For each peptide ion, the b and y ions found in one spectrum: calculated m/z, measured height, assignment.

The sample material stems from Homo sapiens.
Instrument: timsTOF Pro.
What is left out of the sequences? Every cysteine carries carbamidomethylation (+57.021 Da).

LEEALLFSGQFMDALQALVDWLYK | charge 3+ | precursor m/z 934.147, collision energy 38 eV
1. {372.177, 0.774} = b3
2. {423.260, 0.343} = y3
3. {443.214, 0.623} = b4
4. {556.298, 1.000} = b5
5. {568.311, 0.815} = y9 2+
6. {609.340, 0.760} = y4
7. {669.382, 0.898} = b6
8. {724.366, 0.562} = y5
9. {816.450, 0.767} = b7
10. {823.435, 0.411} = y6
11. {903.482, 0.616} = b8
12. {936.519, 0.397} = y7
13. {949.479, 0.356} = y16 2+
14. {960.504, 0.164} = b9
15. {992.995, 0.692} = y17 2+
16. {1007.556, 0.555} = y8
17. {1066.530, 0.281} = y18 2+
18. {1123.072, 0.733} = y19 2+
19. {1135.615, 0.534} = y9
20. {1235.631, 0.295} = b11
21. {1248.699, 0.267} = y10
22. {1279.654, 0.808} = y22 2+
23. {1665.819, 0.315} = b15

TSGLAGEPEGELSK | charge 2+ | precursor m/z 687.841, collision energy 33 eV
1. {246.108, 1.000} = b3
2. {359.193, 0.631} = b4
3. {430.230, 0.577} = b5
4. {533.293, 0.436} = y5
5. {616.294, 0.873} = b7
6. {759.388, 0.913} = y7
7. {888.431, 0.611} = y8
8. {945.452, 0.168} = y9
9. {1016.490, 0.436} = y10
10. {1129.573, 0.282} = y11

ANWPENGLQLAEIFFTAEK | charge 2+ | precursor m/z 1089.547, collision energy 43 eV
1. {372.167, 1.000} = b3
2. {448.240, 0.565} = y4
3. {742.377, 0.652} = y6
4. {984.504, 0.880} = y8
5. {1055.541, 0.467} = y9
6. {1168.625, 0.304} = y10

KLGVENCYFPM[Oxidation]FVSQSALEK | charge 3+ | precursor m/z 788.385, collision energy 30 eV
1. {276.155, 0.801} = y2
2. {381.703, 0.623} = y7 2+
3. {389.239, 0.576} = y3
4. {398.276, 0.435} = b4
5. {401.200, 0.958} = b7 2+
6. {482.731, 0.523} = b8 2+
7. {527.319, 0.560} = b5
8. {547.309, 0.236} = y5
9. {556.266, 0.560} = b9 2+
10. {604.792, 0.513} = b10 2+
11. {626.816, 0.764} = y11 2+
12. {678.310, 0.812} = b11 2+
13. {700.350, 1.000} = y12 2+
14. {751.844, 0.502} = b12 2+
15. {762.399, 0.319} = y7
16. {801.378, 0.487} = b13 2+
17. {801.392, 0.696} = b7
18. {861.468, 0.628} = y8
19. {918.918, 0.330} = y15 2+
20. {964.456, 0.215} = b8
21. {1008.536, 0.314} = y9
22. {1111.524, 0.519} = b9
23. {1155.571, 0.267} = y10
24. {1252.624, 0.167} = y11